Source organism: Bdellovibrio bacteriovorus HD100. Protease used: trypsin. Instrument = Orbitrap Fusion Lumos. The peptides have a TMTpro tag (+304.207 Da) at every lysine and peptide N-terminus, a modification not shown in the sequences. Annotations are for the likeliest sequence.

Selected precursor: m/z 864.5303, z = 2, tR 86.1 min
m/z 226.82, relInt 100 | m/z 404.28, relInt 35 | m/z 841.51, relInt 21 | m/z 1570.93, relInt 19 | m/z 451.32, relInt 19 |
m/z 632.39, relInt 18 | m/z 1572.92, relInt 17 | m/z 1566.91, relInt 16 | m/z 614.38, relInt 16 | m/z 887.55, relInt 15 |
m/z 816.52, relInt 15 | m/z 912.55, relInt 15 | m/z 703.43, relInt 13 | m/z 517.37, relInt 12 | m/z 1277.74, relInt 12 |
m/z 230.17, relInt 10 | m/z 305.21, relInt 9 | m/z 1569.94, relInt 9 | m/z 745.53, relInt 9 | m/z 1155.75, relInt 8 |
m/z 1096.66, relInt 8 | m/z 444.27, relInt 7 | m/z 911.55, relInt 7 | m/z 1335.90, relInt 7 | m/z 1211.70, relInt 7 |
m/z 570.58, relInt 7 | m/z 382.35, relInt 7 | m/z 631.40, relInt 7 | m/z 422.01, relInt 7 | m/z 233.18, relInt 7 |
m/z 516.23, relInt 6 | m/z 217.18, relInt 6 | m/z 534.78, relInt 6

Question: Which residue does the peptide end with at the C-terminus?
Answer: Lysine (K)

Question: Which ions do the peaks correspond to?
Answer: 305.21: intact tag | 404.28: b1 | 451.32: y1 | 517.37: b2 | 614.38: y2 | 632.39: b3 | 703.43: b4 | 816.52: b5 | 841.51: y5 | 887.55: b6 | 912.55: y6 | 1096.66: y8 | 1211.70: y9 | 1277.74: b10

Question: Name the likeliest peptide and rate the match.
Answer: VIDALAGGLYK (0.99)

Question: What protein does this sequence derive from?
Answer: Translation initiation factor IF-1 (infA, Q6MPA6), residues 13 to 23.

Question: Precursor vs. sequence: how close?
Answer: Taking 864.5312 as the calculated m/z, the error equals -1.0 ppm.